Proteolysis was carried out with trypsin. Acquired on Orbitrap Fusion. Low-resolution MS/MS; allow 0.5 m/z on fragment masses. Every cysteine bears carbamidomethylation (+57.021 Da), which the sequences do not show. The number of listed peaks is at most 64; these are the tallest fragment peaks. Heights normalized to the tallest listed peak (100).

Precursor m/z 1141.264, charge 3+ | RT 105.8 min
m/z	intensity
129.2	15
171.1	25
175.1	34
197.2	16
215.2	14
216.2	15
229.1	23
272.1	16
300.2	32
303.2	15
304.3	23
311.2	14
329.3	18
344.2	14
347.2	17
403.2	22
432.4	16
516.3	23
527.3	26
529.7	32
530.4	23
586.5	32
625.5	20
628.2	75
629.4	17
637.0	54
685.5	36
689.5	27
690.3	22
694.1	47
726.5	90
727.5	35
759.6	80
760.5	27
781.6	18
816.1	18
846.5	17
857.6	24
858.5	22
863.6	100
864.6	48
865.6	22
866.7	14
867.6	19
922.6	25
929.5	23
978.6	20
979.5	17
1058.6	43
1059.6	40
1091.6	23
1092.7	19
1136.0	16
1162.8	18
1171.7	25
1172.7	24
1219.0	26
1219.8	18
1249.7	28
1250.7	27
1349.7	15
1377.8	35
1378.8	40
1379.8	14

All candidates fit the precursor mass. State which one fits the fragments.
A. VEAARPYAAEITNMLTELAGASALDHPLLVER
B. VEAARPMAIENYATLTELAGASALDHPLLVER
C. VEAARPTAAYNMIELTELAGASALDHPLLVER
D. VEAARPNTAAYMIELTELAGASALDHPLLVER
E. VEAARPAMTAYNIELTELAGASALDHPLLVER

Best fit: A
The matched b and y ions number 31 for A, 23 for B, 24 for C, 23 for D and 23 for E.

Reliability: almost certain, 99%
Peaks accounted for: 863.6 y7 | 726.5 y6 | 759.6 b14 2+ | 637.0 b12 2+ | 864.6 y7 isotope | 694.1 b13 2+ | 1058.6 b10 | 1377.8 y13 | 727.5 y6 isotope | 175.1 y1 | 529.7 b10 2+ | 586.5 b11 2+ | 300.2 b3 | 1249.7 y11 | 1250.7 y11 isotope | 689.5 y13 2+ | 527.3 b5 | 1171.7 b11 | 857.6 b16-H2O 2+ | 229.1 b2 | 516.3 y4 | 929.5 b9 | 304.3 y2 | 1091.6 y9 | 403.2 y3 | 625.5 y11 2+ | 978.6 y8 | 1092.7 y9 isotope | 816.1 b15 2+ | 781.6 y15 2+ | 1162.8 y10 | 629.4 y5 | 846.5 y16 2+ or y7-NH3 | 432.4 y7 2+ | 272.1 a3